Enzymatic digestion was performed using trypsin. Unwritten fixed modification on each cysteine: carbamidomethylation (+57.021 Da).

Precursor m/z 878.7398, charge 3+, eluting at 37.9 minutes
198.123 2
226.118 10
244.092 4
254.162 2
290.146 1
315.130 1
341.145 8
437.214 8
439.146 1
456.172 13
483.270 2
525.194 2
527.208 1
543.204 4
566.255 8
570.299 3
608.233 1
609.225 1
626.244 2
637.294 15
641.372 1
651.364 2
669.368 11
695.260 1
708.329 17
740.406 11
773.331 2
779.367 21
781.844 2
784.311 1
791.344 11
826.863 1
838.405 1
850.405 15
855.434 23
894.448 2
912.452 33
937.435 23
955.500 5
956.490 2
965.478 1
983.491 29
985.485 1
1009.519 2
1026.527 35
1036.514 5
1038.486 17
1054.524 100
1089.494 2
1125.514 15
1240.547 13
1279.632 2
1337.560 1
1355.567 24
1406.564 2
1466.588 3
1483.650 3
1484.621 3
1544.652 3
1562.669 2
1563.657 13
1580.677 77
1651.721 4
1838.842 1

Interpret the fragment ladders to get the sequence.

The precursor at m/z 878.7398, charge 3+, has a neutral mass of 2633.198 Da.

y series, read from the C-terminus, beginning at water plus a proton (19.018):
y2 290.146: +271.128 = a gap that fits D + R (order open)
y3 437.214: +147.068 = F
y4 566.255: +129.041 = E
y5 637.294: +71.039 = A
y6 708.329: +71.035 = A
y7 779.367: +71.038 = A
y8 850.405: +71.038 = A
y9 937.435: +87.030 = S
y10 1038.486: +101.051 = T
y11 1125.514: +87.028 = S
y12 1240.547: +115.033 = D
y13 1355.567: +115.020 = D
y15 1580.677: +225.110 = a gap that fits P + Q (order open)
y16 1651.721: +71.044 = A
Spacing between the final y ion and MH+: 982.48 = a gap, left open

We read the b series from the N-terminus, starting from a proton (1.007):
b2 254.162: +253.155 = a gap that fits P + R (order open)
b(n) 483.270: +229.108 = a gap that fits Q + T (order open)
b(n) 570.299: +87.029 = S
b(n) 669.368: +99.069 = V
b(n) 740.406: +71.038 = A
b(n) 855.434: +115.028 = a gap consistent with D
b(n) 912.452: +57.018 = G
b(n) 983.491: +71.039 = A
b(n) 1054.524: +71.033 = A
b(n) 1279.632: +225.108 = a gap that fits P + Q (order open)

Result: [253.155 Da][229.108 Da]SVA[115.028 Da]GAA[225.108 Da]DDSTSAAAAEF[271.128 Da], incomplete where a mass is shown.

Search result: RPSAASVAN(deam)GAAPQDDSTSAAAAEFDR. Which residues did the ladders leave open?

253.155 = RP (calculated 253.154)
229.108 = SAA (calculated 229.106)
115.028 = N(deam) (calculated 115.027)
225.108 = PQ (calculated 225.111)
271.128 = DR (calculated 271.128)
The whole peptide comes to 2633.195 Da, against 2633.198 measured.

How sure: 0.99
Assigned peaks: 198.123 [int(PQ-CO)], 226.118 [int(PQ)], 244.092 [int(QD)], 254.162 [b2], 290.146 [y2], 315.130 [int(AN(deam)GA)], 341.145 [int(PQD)], 437.214 [y3], 456.172 [int(PQDD)], 483.270 [b5], 543.204 [int(PQDDS)], 566.255 [y4], 570.299 [b6], 637.294 [y5], 641.372 [a7], 651.364 [b7-H2O], 669.368 [b7], 708.329 [y6], 740.406 [b8], 779.367 [y7], 781.844 [y15-H2O++], 838.405 [b9-NH3], 850.405 [y8], 855.434 [b9], 894.448 [b10-H2O], 912.452 [b10], 937.435 [y9], 955.500 [a11], 965.478 [b11-H2O], 983.491 [b11], 1026.527 [a12], 1036.514 [b12-H2O], 1038.486 [y10], 1054.524 [b12], 1125.514 [y11], 1240.547 [y12], 1279.632 [b14], 1337.560 [y13-H2O], 1355.567 [y13], 1466.588 [y14-NH3], 1562.669 [y15-H2O], 1563.657 [y15-NH3], 1580.677 [y15], 1651.721 [y16]